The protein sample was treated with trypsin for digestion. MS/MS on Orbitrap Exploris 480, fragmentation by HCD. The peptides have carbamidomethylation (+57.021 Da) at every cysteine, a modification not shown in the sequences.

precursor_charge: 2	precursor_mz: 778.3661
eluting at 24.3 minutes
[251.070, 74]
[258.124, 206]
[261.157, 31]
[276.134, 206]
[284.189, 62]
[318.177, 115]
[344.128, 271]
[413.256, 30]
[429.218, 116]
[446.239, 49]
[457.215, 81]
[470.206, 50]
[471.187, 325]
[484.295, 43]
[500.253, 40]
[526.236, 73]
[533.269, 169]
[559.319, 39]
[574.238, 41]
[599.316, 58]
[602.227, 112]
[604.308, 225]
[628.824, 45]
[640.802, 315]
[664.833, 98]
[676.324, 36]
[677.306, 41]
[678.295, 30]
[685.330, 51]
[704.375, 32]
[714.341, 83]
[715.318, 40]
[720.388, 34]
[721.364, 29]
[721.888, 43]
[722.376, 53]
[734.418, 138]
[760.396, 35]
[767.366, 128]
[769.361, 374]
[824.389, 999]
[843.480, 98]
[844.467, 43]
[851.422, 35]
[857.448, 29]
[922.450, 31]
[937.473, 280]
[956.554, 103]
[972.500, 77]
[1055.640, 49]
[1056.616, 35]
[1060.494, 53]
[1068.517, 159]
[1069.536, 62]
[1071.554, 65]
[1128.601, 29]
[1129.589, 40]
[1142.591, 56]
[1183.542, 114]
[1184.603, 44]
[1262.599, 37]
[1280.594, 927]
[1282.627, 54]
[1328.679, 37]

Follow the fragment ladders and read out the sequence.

At charge 2+, a precursor m/z of 778.3661 gives a neutral mass of 1554.718 Da.

Starting from water plus a proton (19.018), the y series reads from the C-terminus:
y? 261.157: +242.139 = a gap that could be E + L/I, or K + N
y? 318.177: +57.020 = G
y? 446.239: +128.062 = Q
y? 533.269: +87.030 = S
y? 604.308: +71.039 = A
y? 767.366: +163.058 = Y
y? 824.389: +57.023 = G
y? 937.473: +113.084 = L/I
y? 1068.517: +131.044 = M
y? 1183.542: +115.025 = D
y? 1280.594: +97.052 = P
What remains between the final y ion and the whole peptide (MH+)? 275.13 = a gap that could be F + Q, or K + M(+15.99)

Sequence with mass gaps: <gap 275.13>PDMLGYASQG<gap 242.139>. Read L as L or I.

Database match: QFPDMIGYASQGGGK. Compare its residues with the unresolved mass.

275.13: QF, 275.127 by calculation
242.139: GGK, 242.138 by calculation
Calculated mass 1554.714 Da; observed 1554.718 Da.

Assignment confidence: 99%
Peak assignments: 261.157 is y3 | 318.177 is y4 | 446.239 is y5 | 533.269 is y6 | 604.308 is y7 | 767.366 is y8 | 824.389 is y9 | 937.473 is y10 | 1068.517 is y11 | 1183.542 is y12 | 1280.594 is y13 | 640.802 is y13 2+ | 714.341 is y14 2+ | 276.134 is b2 | 1262.599 is y13-H2O | 258.124 is b2-H2O | 470.206 is b4-H2O | 471.187 is b4-NH3 | 602.227 is b5-NH3 | 715.318 is b6-NH3 | 769.361 is prec-H2O 2+ | 344.128 is internal-PDM | 457.215 is internal-PDMI